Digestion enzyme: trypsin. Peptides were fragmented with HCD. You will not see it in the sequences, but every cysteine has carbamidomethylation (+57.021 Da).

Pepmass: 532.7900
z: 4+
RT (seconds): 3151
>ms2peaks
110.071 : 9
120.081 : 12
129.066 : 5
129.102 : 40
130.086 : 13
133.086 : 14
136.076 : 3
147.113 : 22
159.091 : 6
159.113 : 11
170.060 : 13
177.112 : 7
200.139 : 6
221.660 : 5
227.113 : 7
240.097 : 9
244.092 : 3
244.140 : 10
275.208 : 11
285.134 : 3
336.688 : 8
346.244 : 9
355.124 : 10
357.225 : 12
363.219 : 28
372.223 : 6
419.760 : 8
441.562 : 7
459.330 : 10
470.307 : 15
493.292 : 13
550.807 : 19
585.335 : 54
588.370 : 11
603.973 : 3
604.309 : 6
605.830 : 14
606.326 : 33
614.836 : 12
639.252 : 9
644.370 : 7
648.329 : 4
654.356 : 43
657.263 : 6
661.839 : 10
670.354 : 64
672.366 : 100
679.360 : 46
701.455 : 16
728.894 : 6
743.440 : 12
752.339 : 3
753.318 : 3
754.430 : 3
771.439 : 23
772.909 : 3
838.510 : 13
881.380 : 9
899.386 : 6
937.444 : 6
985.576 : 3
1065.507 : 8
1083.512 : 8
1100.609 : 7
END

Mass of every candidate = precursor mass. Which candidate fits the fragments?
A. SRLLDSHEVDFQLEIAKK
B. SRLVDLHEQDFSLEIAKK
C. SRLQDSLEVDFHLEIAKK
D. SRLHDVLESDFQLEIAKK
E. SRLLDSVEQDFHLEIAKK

E

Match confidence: 0.99
Peak labels:
110.071: immonium H
120.081: immonium F
129.102: y1-H2O
130.086: y1-NH3
147.113: y1
200.139: internal-AK
227.113: b2-NH3
244.092: internal-QD
244.140: b2
275.208: y2
285.134: internal-FH
336.688: b6++
346.244: y3
357.225: b3
419.760: y7++
459.330: y4
470.307: b4
493.292: y8++
550.807: y9++
585.335: b5
588.370: y5
605.830: y10-H2O++
606.326: y10-NH3++
614.836: y10++
644.370: a6
654.356: b6-H2O
670.354: y11-H2O++
672.366: b6
679.360: y11++
701.455: y6
728.894: y12++
743.440: a7
771.439: b7
838.510: y7
985.576: y8
1100.609: y9